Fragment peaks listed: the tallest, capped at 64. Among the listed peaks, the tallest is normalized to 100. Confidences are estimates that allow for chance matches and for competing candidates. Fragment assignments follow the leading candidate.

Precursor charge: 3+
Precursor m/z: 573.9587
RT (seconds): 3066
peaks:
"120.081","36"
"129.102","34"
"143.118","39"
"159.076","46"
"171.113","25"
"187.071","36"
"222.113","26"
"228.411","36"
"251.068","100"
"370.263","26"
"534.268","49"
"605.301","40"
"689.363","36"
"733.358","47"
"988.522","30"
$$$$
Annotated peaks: F immonium (120.08), a2 (143.12), b2 (171.11), y6 (534.27), y7 (605.30), y8 (733.36)
Shortlist:
1. AVDQVLDFVQAGSTGGR: 90%
Calculated mass: 1718.8588 Da; Intensity explained: 39%; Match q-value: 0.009; From protein: Histidine--tRNA ligase (hisS, Q9A2P3); Protein positions: 240-256

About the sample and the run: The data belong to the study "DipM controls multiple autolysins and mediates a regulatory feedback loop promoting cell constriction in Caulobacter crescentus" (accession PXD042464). Source species: Caulobacter vibrioides. Sample conditions: strain: NA1000 derivative; material: cells; extract: anti-FLAG co-immunoprecipitation after formaldehyde crosslinking. Protein digestion was performed with trypsin. Mass spectrometer: Q Exactive Plus. Fragmentation method: HCD.